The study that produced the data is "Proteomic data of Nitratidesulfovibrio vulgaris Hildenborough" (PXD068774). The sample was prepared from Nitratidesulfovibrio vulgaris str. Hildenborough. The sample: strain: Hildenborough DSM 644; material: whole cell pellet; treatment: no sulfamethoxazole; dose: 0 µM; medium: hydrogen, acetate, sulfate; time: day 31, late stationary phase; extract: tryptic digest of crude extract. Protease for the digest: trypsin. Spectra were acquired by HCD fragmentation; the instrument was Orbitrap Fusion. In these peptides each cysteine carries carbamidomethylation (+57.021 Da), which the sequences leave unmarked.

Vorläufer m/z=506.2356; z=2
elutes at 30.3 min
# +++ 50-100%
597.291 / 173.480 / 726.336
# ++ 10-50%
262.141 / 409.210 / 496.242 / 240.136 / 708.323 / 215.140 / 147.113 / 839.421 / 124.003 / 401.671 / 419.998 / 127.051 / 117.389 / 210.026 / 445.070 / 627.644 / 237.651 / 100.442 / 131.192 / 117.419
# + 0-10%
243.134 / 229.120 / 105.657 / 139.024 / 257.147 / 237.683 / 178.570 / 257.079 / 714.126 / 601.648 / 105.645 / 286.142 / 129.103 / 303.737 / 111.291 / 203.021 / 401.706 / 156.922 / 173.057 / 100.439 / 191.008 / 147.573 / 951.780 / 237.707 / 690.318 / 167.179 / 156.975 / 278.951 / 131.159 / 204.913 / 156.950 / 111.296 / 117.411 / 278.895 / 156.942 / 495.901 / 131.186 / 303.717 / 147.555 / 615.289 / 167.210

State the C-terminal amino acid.
Lysine, symbol K.

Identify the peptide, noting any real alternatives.
GDLETSFDK, 99%

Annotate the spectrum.
y1-H2O = 129.103 | y1 = 147.113 | b2 = 173.057 | y2 = 262.141 | b3 = 286.142 | y3 = 409.210 | y4 = 496.242 | y5 = 597.291 | y6-H2O = 708.323 | y6 = 726.336 | y7 = 839.421